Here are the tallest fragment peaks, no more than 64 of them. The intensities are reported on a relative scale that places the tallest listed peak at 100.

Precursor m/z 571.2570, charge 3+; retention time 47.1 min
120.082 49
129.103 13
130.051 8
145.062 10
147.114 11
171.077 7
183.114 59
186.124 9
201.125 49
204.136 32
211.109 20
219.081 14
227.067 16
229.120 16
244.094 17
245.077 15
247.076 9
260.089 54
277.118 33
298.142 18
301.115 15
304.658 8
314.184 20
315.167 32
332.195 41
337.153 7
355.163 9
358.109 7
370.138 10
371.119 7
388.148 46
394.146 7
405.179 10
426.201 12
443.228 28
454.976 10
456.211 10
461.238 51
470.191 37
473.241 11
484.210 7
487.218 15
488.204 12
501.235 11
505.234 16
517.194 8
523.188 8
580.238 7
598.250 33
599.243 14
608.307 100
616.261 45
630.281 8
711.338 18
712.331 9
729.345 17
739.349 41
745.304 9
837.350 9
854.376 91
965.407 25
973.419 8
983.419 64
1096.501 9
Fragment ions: y1 +K (147.114); y2 +G (204.136); y3 +Q (332.195); y4 +E (461.238); y5 +F (608.307); y5 2+ (304.658); y6 +M (739.349); y7 +D (854.376); y8 +E (983.419); y9 +I (1096.501); b2 +EV (229.120); b5 +SGD (488.204); b6 +Q (616.261); b7 +I (729.345); b9 +ED (973.419); y1-H2O (129.103); y2-H2O (186.124); y3-H2O (314.184); y3-NH3 (315.167); y4-H2O (443.228); y7-NH3 (837.350); y8-H2O (965.407); b2-H2O (211.109); b3-H2O (298.142); b4-H2O (355.163); b5-H2O (470.191); b6-H2O (598.250); b7-H2O (711.338); a2 (201.125); internal-SG (145.062); internal-DM-CO (219.081); internal-ED-H2O (227.067); internal-DQ (244.094); internal-ED (245.077); internal-DM (247.076); internal-SGD (260.089); internal-FE (277.118); internal-GDQ (301.115); internal-SGDQ (388.148); internal-DMF (394.146); internal-FEQ (405.179); internal-EDMF (523.188); Imm-F (120.082)
Peptide matches:
1. EVSGDQIEDMFEQGK (firm, 99%)
Calculated monoisotopic mass: 1710.7407 Da; Mass error: +5.0 ppm; Matched intensity: 82%; Protein match: Syntaxin-11 (STX11, O75558); Taxon: Homo sapiens; Neutral mass: 1710.749 Da; Order not shown by the fragments: E1-V2, S3-D5

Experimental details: Organism(s): Homo sapiens. Digestion protease: trypsin. The fragments were produced by HCD.